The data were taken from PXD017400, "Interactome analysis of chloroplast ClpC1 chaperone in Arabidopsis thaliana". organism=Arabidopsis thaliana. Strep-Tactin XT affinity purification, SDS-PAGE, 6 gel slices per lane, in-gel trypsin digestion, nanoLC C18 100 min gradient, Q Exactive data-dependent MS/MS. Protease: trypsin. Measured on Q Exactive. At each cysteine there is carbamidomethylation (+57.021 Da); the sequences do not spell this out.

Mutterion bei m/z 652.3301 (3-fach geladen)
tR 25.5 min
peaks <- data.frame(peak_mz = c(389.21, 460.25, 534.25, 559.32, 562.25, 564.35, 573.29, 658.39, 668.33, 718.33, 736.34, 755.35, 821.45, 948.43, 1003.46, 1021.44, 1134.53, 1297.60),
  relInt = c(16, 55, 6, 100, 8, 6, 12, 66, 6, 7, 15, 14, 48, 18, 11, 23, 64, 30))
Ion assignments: y3 (389.21) | y4 (460.25) | y5 (559.32) | y6 (658.39) | y7 (821.45) | b5 (562.25) | b9 (1021.44) | b10 (1134.53) | b11 (1297.60) | a5 (534.25)
Putative peptide: FGEEVKEDSLYVVAVDR 0.90
PTMs: none
Chemical formula: C87H135N21O30
Mass error: +0.1 ppm
Share of listed intensity explained: 83%
Bond coverage: 7 of 16
From protein: Glutamyl-tRNA reductase-binding protein, chloroplastic (GLUTRBP, Q9LU39)
Protein positions: 157-173
Order taken from the database: F1-V5, K6-S9, V15-R17